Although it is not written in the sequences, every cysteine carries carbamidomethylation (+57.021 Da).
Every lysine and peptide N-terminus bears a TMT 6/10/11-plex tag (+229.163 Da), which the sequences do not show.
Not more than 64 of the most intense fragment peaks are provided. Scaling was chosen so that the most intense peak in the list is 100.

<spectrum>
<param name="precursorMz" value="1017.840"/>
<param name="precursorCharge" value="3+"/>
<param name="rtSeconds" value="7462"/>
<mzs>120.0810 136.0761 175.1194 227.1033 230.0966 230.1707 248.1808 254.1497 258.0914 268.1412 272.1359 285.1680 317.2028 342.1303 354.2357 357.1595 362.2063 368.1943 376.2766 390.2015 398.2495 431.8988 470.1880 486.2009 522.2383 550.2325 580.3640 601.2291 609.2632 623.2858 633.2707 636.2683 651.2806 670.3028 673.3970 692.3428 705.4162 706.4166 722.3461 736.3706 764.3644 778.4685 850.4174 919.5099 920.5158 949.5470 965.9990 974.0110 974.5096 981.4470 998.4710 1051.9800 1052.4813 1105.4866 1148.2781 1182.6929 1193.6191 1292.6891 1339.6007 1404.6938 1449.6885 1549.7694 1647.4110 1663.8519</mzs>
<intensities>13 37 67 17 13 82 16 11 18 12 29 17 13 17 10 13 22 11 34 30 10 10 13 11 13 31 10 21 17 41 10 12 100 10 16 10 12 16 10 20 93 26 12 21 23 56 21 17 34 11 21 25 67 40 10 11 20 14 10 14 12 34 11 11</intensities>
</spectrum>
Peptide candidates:
* CCTLPEDQRLPCVEDYLSAILNR (99%)
Chemical formula: C126[13C]4H212N35[15N]O42S3
Theoretical neutral mass: 3050.4827 Da
Explained intensity: 66%
Protein's organism: Mus musculus
Measured neutral mass: 3050.498 Da
Order not shown by the fragments: P5-D7, Q8-L10, P11-C12, E14-D15, Y16-L17, S18-N22
Ion assignments:
175.1194 y1
673.3970 y6
949.5470 y8
1193.6191 y10
1292.6891 y11
1549.7694 y13
974.0110 y16^2
390.2015 b1
550.2325 b2
651.2806 b3
764.3644 b4
1105.4866 b7
1051.9800 b15^2
272.1359 y2-NH3
633.2707 b3-H2O
362.2063 a1
522.2383 a2
623.2858 a3
736.3706 a4
227.1033 internal PE
230.0966 internal PC-CO
258.0914 internal PC
285.1680 internal QR
342.1303 internal PED
357.1595 internal PCV
398.2495 internal QRL
470.1880 internal PEDQ
486.2009 internal PCVE
601.2291 internal PCVED
136.0761 imm. Y
230.1707 tag ion
974.5096 y16^2+i

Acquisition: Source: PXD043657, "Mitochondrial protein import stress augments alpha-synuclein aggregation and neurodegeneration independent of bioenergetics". Taxonomy: Mus musculus. Cleaved with trypsin. Which instrument? Orbitrap Fusion Lumos.